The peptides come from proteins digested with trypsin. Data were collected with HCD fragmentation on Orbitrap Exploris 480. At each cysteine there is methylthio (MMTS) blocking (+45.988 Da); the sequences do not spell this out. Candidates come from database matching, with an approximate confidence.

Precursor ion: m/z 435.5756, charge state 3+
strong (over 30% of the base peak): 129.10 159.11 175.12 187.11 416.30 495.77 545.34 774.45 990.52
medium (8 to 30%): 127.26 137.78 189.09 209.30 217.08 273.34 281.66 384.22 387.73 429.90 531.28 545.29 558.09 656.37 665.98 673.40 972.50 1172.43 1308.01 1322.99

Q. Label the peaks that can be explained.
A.
159.11  internal-SV-CO
990.52  y8
545.34  y4
495.77  y8 2+
175.12  y1
774.45  y6
416.30  y3
187.11  internal-SV
673.40  y5
656.37  y5-NH3
531.28  b5
429.90  prec-NH3 3+
545.29  y9 2+
189.09  internal-SE-CO
387.73  y6 2+
384.22  b4-H2O
217.08  internal-SE

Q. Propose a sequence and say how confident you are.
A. KSVSETQELKR
Match confidence: 99%

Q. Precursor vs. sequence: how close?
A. Theoretical m/z 435.5771; mass error -3.5 ppm.

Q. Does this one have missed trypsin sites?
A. Total missed: 2 (after K1 and K10).